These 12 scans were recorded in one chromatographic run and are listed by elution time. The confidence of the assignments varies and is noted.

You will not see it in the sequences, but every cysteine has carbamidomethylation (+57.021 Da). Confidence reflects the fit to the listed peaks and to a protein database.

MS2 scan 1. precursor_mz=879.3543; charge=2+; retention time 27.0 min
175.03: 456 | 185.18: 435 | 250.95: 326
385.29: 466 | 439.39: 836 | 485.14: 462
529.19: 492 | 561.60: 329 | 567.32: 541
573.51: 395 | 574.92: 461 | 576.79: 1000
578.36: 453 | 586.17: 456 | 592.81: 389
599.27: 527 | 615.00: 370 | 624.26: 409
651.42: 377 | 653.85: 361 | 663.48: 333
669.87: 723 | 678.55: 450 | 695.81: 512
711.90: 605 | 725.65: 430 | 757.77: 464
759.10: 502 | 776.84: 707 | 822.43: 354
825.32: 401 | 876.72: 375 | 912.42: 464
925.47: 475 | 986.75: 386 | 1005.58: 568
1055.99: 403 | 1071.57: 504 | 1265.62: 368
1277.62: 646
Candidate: unidentified

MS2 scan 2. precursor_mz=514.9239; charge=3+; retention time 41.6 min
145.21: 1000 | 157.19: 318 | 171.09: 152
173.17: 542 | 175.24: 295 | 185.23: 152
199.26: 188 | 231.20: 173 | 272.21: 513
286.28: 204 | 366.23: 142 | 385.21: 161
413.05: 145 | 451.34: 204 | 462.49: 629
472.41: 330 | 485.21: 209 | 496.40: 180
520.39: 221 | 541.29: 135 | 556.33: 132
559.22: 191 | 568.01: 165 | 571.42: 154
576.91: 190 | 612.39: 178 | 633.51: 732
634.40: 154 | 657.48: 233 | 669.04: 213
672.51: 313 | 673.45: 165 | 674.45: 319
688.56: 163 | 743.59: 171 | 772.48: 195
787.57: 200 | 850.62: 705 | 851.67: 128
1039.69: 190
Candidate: RAYARAELY[+79.9663]PPR
Estimated confidence: long shot
Fragment assignments: b4 = 462.49, y2 = 272.21, y1-H2O = 157.19, y1 = 175.24, y9 2+ = 576.91, y4 = 612.39, y9-H2O 2+ = 568.01, y9 3+ = 385.21, y3 2+ = 185.23, y8 2+ = 541.29

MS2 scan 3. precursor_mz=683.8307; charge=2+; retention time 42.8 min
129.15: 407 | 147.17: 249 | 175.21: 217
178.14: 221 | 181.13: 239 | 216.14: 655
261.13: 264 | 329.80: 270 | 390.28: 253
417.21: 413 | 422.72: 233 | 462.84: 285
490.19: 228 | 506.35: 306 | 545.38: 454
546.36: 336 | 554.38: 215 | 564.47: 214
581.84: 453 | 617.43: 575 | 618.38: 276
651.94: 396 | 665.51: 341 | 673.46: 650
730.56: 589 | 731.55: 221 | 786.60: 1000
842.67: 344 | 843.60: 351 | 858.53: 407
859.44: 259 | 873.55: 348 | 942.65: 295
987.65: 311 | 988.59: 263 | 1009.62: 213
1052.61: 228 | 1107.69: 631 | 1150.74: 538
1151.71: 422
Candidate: unassigned

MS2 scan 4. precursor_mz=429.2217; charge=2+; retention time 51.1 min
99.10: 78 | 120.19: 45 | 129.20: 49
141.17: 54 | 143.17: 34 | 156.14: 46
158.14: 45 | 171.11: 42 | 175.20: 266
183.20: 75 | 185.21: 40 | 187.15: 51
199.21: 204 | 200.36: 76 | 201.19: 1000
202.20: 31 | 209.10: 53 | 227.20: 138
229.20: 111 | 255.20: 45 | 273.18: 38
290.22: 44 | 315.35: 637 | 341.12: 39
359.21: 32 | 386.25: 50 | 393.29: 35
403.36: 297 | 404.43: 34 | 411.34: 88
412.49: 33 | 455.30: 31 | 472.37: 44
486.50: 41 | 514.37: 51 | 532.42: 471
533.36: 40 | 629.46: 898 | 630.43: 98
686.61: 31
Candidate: DLPELDR
Estimated confidence: very likely
Modified residues: none
Chemical formula: C36H60N10O14
Monoisotopic mass: 856.4290 Da
Explained intensity: 75%
From protein: Endolytic murein transglycosylase (mltG, Q9RRE0)
Fragment assignments: a2 = 201.19, y5 = 629.46, y5 2+ = 315.35, y4 = 532.42, y3 = 403.36, y1 = 175.20, b2 = 229.20, y5 M+1 = 630.43, y4-H2O = 514.37, y3-NH3 = 386.25, y1-NH3 = 158.14, y2 = 290.22, y4 M+1 = 533.36, y2-NH3 = 273.18, y3 M+1 = 404.43, b4 = 455.30

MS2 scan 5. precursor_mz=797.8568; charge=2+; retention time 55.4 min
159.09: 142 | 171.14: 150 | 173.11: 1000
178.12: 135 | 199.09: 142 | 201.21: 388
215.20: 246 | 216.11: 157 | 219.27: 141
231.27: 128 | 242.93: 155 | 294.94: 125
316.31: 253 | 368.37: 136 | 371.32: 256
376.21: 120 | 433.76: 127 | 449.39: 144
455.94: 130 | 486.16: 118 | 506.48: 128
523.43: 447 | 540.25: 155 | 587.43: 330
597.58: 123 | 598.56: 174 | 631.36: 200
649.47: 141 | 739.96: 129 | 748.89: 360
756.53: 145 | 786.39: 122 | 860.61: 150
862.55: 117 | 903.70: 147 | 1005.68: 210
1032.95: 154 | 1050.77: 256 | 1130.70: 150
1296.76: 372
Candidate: TVDMES[+79.9663]TEVFTKK
Estimated confidence: toss-up
Lower-ranked matches: TVDMEST[+79.9663]EVFTKK, long shot
Fragment assignments (top candidate): a2 = 173.11, y4 = 523.43, b2 = 201.21, y11-H3PO4 = 1296.76, p-H3PO4 2+ = 748.89, y9-H3PO4 = 1050.77, b3 = 316.31, y4-NH3 = 506.48, y3 = 376.21

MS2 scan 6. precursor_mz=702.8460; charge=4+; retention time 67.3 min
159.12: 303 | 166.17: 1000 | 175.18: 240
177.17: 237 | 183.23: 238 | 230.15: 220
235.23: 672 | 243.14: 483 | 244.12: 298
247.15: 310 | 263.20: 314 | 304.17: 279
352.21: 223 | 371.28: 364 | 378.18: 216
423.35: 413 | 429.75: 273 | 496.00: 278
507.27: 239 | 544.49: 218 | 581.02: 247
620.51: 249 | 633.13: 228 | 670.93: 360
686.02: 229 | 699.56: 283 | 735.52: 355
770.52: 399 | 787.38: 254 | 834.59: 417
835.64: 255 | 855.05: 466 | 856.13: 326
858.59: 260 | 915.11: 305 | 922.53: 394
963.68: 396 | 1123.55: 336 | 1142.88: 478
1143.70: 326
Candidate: unidentified

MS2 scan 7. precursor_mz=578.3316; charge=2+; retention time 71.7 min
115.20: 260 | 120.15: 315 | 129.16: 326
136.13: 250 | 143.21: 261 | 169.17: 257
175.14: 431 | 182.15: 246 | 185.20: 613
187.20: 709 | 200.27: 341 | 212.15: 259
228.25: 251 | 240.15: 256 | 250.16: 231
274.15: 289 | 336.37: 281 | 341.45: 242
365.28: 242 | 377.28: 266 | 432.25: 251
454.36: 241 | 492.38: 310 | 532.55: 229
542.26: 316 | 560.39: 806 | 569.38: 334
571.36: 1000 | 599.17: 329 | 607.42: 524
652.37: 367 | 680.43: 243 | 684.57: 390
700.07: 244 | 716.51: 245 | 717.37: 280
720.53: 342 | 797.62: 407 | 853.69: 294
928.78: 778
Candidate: QVMIIPIADR
Estimated confidence: very likely
Modified residues: none
Chemical formula: C51H90N14O14S
Monoisotopic mass: 1154.6482 Da
Explained intensity: 31%
From protein: Threonine--tRNA ligase (thrS, Q9RSP3)
Fragment assignments: y5 = 571.36, y8 = 928.78, y1 = 175.14, y7 = 797.62, y6 = 684.57, a2 = 200.27, p-H2O 2+ = 569.38, b2 = 228.25, b3-H2O = 341.45, b4-H2O = 454.36

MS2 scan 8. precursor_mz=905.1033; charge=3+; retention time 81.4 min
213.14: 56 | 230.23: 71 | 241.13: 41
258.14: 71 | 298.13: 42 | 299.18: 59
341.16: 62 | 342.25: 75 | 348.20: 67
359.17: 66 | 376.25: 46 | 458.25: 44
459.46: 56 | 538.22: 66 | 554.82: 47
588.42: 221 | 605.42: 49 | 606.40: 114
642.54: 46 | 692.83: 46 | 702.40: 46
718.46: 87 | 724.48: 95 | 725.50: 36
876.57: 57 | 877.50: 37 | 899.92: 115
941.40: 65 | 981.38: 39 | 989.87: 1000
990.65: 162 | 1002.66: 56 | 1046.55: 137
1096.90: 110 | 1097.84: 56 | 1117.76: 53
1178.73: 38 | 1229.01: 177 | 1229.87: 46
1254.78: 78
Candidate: QETYTIPNSVEDVEIRDGEYVTR
Estimated confidence: very likely
Modified residues: none
Chemical formula: C116H181N31O44
Monoisotopic mass: 2712.2879 Da
Explained intensity: 53%
From protein: DNA-directed RNA polymerase subunit beta' (rpoC, Q9RVW0)
Fragment assignments: y17 2+ = 989.87, y21 2+ = 1229.01, b5-NH3 = 606.40, y19 2+ = 1096.90, y6 = 724.48, b6-H2O = 718.46, b3-NH3 = 342.25, a2 = 230.23, b3 = 359.17, y4 = 538.22, b3-H2O = 341.16, b5-H2O = 605.42, b2-NH3 = 241.13, y6 M+1 = 725.50

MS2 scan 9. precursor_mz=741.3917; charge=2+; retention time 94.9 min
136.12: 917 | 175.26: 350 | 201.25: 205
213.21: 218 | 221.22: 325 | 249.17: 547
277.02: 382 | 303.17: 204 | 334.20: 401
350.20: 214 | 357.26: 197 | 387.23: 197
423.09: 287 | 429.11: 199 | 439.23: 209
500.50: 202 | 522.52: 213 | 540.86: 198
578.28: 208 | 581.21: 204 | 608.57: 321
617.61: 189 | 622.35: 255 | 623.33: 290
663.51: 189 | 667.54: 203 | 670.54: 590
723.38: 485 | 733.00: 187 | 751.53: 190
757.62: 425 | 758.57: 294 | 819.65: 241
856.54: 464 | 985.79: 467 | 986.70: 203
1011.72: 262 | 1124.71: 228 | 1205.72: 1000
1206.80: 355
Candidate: LYGYEVSPVLWR
Estimated confidence: very likely
Modified residues: none
Chemical formula: C72H104N16O18
Monoisotopic mass: 1480.7715 Da
Explained intensity: 50%
From protein: DNA topoisomerase 1 (topA, Q9RUL0)
Fragment assignments: y10 = 1205.72, imm(Y) = 136.12, y5 = 670.54, a2 = 249.17, y8 = 985.79, y7 = 856.54, y6 = 757.62, b3 = 334.20, b2 = 277.02, y10 M+1 = 1206.80, y1 = 175.26, y8 M+1 = 986.70, y7 2+ = 429.11

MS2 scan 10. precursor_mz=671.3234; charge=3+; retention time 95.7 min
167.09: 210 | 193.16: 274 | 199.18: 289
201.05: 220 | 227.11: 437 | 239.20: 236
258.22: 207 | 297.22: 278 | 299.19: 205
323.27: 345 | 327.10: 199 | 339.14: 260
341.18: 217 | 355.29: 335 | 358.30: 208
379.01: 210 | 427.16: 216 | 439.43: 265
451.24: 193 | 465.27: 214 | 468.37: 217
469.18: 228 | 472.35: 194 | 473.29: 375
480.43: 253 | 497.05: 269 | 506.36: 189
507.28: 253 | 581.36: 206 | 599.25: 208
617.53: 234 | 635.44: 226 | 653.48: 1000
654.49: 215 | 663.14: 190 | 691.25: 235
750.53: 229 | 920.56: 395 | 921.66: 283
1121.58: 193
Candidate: none found

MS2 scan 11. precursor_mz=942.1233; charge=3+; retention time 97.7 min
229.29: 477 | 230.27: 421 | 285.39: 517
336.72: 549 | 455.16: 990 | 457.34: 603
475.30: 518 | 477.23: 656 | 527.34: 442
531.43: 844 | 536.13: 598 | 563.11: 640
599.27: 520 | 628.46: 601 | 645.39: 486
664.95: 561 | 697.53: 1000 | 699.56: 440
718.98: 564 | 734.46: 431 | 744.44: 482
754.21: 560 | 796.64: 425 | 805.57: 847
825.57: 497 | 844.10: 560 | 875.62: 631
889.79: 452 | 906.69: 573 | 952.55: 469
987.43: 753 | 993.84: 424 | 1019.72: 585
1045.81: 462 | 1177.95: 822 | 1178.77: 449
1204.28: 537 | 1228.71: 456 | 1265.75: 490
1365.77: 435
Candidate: none found

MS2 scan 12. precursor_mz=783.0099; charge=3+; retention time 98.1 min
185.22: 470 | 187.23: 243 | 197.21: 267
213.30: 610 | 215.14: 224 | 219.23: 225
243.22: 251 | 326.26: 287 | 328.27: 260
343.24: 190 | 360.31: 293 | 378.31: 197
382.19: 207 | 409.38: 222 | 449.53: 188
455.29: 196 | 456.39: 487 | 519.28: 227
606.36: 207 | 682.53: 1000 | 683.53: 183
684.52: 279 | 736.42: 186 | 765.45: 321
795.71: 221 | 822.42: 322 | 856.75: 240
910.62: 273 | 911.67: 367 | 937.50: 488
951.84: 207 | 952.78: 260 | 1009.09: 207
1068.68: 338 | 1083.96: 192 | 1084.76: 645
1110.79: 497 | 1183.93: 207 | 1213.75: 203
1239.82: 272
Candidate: YTLVDPQGNFGSMDGDMAAAMR
Estimated confidence: very likely
Modified residues: none
Chemical formula: C98H151N27O34S3
Monoisotopic mass: 2346.0079 Da
Explained intensity: 20%
From protein: DNA gyrase subunit A (gyrA, Q9RT53)
Fragment assignments: y9 = 937.50, y10 = 1068.68, y8 = 822.42, y7 = 765.45, b3-H2O = 360.31, y5 = 519.28, b7 2+ = 409.38, b3 = 378.31

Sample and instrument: Species: Deinococcus radiodurans R1 = ATCC 13939 = DSM 20539. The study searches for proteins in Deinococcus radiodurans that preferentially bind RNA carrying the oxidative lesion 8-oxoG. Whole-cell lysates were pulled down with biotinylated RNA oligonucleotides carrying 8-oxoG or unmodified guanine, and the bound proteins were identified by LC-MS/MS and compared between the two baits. Experimental condition: strain: R1 (ATCC 13939); material: whole-cell lysate; genotype: wild type; treatment: 8-oxoG-modified RNA bait; medium: TGY; time: harvested at OD600 0.8; extract: RNA affinity pull-down eluate. For digestion, trypsin was used. MS2 fragmentation method: HCD. Fragment masses are of low resolution, good to about 0.5 m/z.